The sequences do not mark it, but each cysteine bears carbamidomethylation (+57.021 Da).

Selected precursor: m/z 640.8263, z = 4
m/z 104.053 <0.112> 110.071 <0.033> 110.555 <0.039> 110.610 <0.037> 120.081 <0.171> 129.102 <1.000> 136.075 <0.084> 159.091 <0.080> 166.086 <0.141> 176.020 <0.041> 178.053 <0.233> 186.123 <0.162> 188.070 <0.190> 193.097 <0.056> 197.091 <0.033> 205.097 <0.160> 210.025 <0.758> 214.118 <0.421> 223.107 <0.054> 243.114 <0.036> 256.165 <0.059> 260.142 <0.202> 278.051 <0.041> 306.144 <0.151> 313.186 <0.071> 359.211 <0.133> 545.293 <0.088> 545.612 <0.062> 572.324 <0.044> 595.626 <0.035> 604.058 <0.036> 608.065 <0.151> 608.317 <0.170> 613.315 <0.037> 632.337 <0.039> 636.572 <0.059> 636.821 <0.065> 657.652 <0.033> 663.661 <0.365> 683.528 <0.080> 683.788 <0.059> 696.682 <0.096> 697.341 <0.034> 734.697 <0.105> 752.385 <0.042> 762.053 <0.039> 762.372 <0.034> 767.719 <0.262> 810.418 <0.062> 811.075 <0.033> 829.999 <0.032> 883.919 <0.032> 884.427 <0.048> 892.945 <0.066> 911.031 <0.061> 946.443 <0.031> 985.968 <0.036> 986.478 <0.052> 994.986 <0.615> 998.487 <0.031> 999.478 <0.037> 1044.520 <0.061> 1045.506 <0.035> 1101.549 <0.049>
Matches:
1) MKVNVPEESRN(+0.98)GETSPRTKITW	more likely than not, 70%
2) another sequence or form	less likely, 30%
Precursor neutral mass: 2559.276 Da
Peak annotations: 104.053 (Imm-M); 159.091 (Imm-W); 205.097 (y1); 243.114 (b2-NH3); 260.142 (b2); 306.144 (y2); 313.186 (int. VNV); 359.211 (b3); 572.324 (b5); 608.065 (y21++++); 608.317 (y21++++ iso1); 636.572 (p-NH3++++); 636.821 (p-NH3++++ iso1); 663.661 (y17+++); 696.682 (y18+++); 734.697 (y19+++); 752.385 (b20+++); 767.719 (y20+++); 810.418 (y21+++); 986.478 (y17-NH3++); 994.986 (y17++); 998.487 (b18-H2O++); 1044.520 (y18++); 1101.549 (y19++)

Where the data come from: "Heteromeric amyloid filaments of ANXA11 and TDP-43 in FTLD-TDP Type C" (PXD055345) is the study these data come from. Origin (species): Homo sapiens. The sample: material: prefrontal cortex, sarkosyl-insoluble filament extract; clinical group: FTLD-TDP type C; extract: sarkosyl-insoluble, chymotrypsin digest; fraction: 4. Protein digestion was performed with chymotrypsin. Spectra were acquired by HCD fragmentation; the instrument was Q Exactive Plus.